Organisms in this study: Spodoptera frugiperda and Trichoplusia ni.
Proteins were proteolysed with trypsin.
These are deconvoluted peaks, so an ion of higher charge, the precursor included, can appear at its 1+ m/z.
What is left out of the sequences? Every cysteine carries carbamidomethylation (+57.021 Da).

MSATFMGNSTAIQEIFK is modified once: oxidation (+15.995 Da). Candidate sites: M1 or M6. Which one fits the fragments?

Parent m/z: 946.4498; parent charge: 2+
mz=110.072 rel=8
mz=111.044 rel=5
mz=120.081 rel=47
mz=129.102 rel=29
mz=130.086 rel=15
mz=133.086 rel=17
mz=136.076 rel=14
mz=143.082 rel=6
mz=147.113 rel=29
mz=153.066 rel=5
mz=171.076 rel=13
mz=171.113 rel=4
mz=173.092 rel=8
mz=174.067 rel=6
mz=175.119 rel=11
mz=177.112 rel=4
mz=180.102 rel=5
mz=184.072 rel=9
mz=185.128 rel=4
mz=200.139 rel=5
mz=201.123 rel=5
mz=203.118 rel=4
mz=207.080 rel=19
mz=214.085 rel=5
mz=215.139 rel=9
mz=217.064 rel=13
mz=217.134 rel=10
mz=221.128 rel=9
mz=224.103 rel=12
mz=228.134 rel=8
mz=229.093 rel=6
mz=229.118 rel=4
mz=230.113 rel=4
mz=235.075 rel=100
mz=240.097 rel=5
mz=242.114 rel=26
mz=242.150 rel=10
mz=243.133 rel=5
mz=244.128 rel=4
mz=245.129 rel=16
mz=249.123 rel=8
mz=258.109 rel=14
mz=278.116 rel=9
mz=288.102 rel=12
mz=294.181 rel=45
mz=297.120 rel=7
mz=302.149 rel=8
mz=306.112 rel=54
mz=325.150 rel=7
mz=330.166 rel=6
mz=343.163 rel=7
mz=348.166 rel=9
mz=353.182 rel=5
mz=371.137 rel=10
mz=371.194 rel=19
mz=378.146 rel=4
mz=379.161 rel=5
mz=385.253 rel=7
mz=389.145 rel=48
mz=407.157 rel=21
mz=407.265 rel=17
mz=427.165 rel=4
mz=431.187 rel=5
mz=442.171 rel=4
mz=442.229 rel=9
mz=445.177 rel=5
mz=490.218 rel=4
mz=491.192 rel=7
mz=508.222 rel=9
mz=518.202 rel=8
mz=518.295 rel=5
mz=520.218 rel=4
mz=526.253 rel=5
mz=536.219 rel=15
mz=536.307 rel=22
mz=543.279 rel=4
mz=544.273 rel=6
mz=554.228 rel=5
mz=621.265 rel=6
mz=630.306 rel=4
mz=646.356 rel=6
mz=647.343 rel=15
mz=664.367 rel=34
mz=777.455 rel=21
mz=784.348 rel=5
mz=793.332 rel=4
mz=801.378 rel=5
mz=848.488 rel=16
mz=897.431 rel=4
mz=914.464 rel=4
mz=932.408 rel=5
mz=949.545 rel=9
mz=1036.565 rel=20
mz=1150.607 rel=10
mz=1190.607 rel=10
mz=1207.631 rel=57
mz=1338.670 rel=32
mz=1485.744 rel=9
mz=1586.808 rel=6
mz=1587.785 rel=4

The modification is located at M1, i.e. M(+15.99)SATFMGNSTAIQEIFK. b2+ at 235.075, b3+ at 306.112 and y12+ at 1338.670 will fit M1 but will not fit M6.

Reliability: very strong, 99%
What each peak is: immonium F (120.081), y1-H2O+ (129.102), y1-NH3+ (130.086), y1+ (147.113), b2-CH4SO+ (171.076), internal AT (173.092), internal AI (185.128), a2+ (207.080), internal EI-CO (215.139), b2-H2O+ (217.064), internal TF-CO (221.128), internal QE-CO (230.113), b2+ (235.075), internal QE-H2O (240.097), b3-CH4SO+ (242.114), internal IQ (242.150), internal EI (243.133), internal TF (249.123), internal QE (258.109), a3+ (278.116), b3-H2O+ (288.102), y2+ (294.181), b3+ (306.112), b4-CH4SO+ (343.163), internal IQE-H2O (353.182), internal IQE (371.194), b4-H2O+ (389.145), b4+ (407.157), y3+ (407.265), internal AIQE (442.229), y4-H2O+ (518.295), b5-H2O+ (536.219), y4+ (536.307), b5+ (554.228), y5-H2O+ (646.356), y5-NH3+ (647.343), y5+ (664.367), y6+ (777.455), y7+ (848.488), y9+ (1036.565), y10+ (1150.607), y11-NH3+ (1190.607), y11+ (1207.631), y12+ (1338.670), y13+ (1485.744)